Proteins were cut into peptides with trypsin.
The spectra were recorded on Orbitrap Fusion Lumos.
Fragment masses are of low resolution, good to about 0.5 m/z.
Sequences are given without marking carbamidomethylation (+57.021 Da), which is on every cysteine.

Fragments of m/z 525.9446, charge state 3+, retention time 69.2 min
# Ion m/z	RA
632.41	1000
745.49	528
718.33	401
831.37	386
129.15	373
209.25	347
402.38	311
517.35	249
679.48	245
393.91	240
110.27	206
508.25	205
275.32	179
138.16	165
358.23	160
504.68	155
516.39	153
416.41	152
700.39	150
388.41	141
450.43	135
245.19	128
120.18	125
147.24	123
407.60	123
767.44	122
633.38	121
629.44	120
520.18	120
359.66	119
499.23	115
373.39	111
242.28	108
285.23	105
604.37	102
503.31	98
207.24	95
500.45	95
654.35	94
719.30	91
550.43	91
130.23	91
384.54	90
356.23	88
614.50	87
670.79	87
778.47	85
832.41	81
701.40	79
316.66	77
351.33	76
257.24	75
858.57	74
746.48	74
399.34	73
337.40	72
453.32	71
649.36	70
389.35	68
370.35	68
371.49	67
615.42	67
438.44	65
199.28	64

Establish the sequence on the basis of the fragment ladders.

A neutral mass of 1574.812 Da follows from the precursor at m/z 525.9446 with charge 3+.

y series read C-terminus first; origin at water plus a proton (19.018):
y1 147.24: +128.22 = K/Q
y2 275.32: +128.08 = K/Q
y3 388.41: +113.09 = L/I
y4 517.35: +128.94 = E
y5 632.41: +115.06 = D
y6 745.49: +113.08 = L/I
y7 858.57: +113.08 = L/I
Final y -> MH+: 717.25 = a gap, left open

b ions: N-terminus first, starting mass one proton (1.007):
b(n) 356.23: +355.22 = a gap, left open
b(n) 503.31: +147.08 = F
b(n) 604.37: +101.06 = T
b(n) 718.33: +113.96 = N
b(n) 831.37: +113.04 = L/I

Partial sequence: [355.22 Da]FTNLLDEL(K/Q)(K/Q). L = Leu or Ile.

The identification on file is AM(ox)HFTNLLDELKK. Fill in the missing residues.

355.22 Da is AM(ox)H, whose residues add up to 355.131.
Its calculated mass is 1574.813 Da, and the precursor gives 1574.812.

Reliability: 0.99
What each peak is: F immonium 120.18, y1-H2O+ 129.15, y2++ 138.16, y1+ 147.24, y2-H2O+ 257.24, y2+ 275.32, y5++ 316.66, b3+ 356.23, b6++ 359.66, y3-H2O+ 370.35, y6++ 373.39, y3+ 388.41, b7++ 416.41, y11+++ 453.32, b4+ 503.31, y4+ 517.35, parent-H2O+++ 520.18, b5+ 604.37, y5+ 632.41, y5+ isotope 633.38, y11++ 679.48, b6+ 718.33, b6+ isotope 719.30, y6+ 745.49, y6+ isotope 746.48, b7+ 831.37, b7+ isotope 832.41, y7+ 858.57